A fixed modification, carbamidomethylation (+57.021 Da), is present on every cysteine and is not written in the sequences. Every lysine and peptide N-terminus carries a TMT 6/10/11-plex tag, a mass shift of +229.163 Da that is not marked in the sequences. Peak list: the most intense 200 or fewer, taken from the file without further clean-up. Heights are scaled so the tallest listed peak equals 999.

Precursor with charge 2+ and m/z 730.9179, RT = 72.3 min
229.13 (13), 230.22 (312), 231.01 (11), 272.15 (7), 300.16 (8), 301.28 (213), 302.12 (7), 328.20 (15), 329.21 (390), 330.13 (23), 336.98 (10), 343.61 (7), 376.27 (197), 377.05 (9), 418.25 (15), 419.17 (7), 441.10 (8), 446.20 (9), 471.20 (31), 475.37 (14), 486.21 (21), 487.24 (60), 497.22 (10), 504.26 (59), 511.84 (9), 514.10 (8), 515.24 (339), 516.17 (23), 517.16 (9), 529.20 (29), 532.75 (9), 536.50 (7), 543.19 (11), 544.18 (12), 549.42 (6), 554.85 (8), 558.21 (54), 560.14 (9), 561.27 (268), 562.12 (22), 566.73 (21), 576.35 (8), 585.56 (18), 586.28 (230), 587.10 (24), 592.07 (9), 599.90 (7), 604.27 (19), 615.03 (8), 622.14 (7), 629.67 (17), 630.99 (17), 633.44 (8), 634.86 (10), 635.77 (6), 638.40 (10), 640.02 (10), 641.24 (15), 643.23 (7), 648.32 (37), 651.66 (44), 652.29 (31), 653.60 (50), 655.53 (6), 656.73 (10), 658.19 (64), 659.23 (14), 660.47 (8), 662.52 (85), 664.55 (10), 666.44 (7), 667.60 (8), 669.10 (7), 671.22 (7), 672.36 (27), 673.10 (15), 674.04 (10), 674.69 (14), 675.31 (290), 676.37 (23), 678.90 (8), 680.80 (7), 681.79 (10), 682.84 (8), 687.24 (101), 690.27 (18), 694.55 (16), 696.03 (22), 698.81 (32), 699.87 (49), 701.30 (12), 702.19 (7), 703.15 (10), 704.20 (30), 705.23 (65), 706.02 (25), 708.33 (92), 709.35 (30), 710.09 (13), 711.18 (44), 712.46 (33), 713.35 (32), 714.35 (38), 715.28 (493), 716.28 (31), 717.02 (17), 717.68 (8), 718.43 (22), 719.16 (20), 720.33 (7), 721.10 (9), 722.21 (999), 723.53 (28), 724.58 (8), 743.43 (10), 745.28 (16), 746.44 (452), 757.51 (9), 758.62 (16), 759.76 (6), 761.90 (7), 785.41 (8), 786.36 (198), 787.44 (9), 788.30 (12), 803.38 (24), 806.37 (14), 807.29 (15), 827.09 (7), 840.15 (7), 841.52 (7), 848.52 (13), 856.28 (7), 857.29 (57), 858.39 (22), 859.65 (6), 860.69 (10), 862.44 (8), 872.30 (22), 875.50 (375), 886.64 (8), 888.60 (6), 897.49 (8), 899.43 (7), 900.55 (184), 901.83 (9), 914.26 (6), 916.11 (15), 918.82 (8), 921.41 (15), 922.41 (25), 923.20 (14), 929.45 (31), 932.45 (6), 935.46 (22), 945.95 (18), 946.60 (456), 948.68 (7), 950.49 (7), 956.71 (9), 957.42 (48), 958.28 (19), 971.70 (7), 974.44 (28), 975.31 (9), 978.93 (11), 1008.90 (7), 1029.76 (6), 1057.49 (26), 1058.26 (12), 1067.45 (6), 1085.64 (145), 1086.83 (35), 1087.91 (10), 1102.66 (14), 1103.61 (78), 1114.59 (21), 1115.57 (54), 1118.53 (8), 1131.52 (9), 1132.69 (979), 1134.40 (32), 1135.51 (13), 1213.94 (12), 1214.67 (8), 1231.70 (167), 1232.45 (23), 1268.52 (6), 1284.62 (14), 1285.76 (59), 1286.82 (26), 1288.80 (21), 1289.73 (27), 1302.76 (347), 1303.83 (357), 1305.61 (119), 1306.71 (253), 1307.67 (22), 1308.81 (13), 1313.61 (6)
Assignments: y1 +K at 376.27; y2 +Q at 504.26; y3 +G at 561.27; y4 +N at 675.31; y5 +A at 746.44; y6 +E at 875.50; y7 +A at 946.60; y8 +W at 1132.69; b1 +V at 329.21; b2 +W at 515.24; b3 +A at 586.28; b4 +E at 715.28; b5 +A at 786.36; b6 +N at 900.55; b7 +G at 957.42; b8 +Q at 1085.64; y2-H2O at 486.21; y8-H2O at 1114.59; y8-NH3 at 1115.57; a1 at 301.28; precursor-H2O++ at 722.21; b2 isotope at 516.17; y3 isotope at 562.12; b3 isotope at 587.10; y4 isotope at 676.37; b4 isotope at 716.28; b5 isotope at 787.44; b7 isotope at 958.28; b8 isotope at 1086.83
Best hit: VWAEANGQK - 99%
Monoisotopic mass: 1459.8189 Da
Precursor mass error: +1.6 ppm
Matched intensity: 59%
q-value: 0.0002

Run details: Origin (species): Paratrimastix pyriformis. Sample details: material: cells; tmt channels: differential centrifugation subcellular fractions (LOPIT). Protein digestion was performed with trypsin. Precursors were fragmented using CID; instrument: Orbitrap Fusion. Fragment tolerance: 0.5 m/z.